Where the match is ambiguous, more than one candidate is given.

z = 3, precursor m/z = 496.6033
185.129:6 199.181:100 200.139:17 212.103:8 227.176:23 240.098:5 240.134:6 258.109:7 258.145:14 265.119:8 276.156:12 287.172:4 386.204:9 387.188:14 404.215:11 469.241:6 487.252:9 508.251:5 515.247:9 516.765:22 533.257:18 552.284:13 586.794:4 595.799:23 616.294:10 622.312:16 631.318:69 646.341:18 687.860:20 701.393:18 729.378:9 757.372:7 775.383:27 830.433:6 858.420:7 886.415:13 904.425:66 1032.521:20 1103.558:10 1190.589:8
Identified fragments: y2 +EK (276.156), y3 +Q (404.215), y4 +E (533.257), y5 +I (646.341), y6 +E (775.383), y7 +E (904.425), y8 +K (1032.521), y8^2+ (516.765), y9 +A (1103.558), y9^2+ (552.284), y10 +S (1190.589), y10^2+ (595.799), y11^2+ +A (631.318), y12^2+ +I (687.860), b2 +II (227.176), y2-18 (258.145), y3-18 (386.204), y3-17 (387.188), y4-18 (515.247), y6-18 (757.372), y7-18 (886.415), y8-17^2+ (508.251), y10-18^2+ (586.794), y11-18^2+ (622.312), a2 (199.181), internal IA (185.129), internal AK (200.139), internal EQ-18 (240.098), internal EQ (258.109), internal SAK (287.172)
Assignment: IIASAKEEIEQEK
Confidence: very strong
PTMs: none
Chemical formula: C64H110N16O24
Calculated monoisotopic mass: 1486.7879 Da
Precursor mass error: +0.1 ppm
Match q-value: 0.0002
Stretches of unproven order: E12-K13

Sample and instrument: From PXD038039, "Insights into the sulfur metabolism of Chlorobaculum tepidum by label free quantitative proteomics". Organism of origin: Chlorobaculum tepidum TLS. The sample: material: extracellular sulfur globules; time: 20 hours post incubation. Enzymatic digestion was performed using trypsin. Fragmentation type: HCD.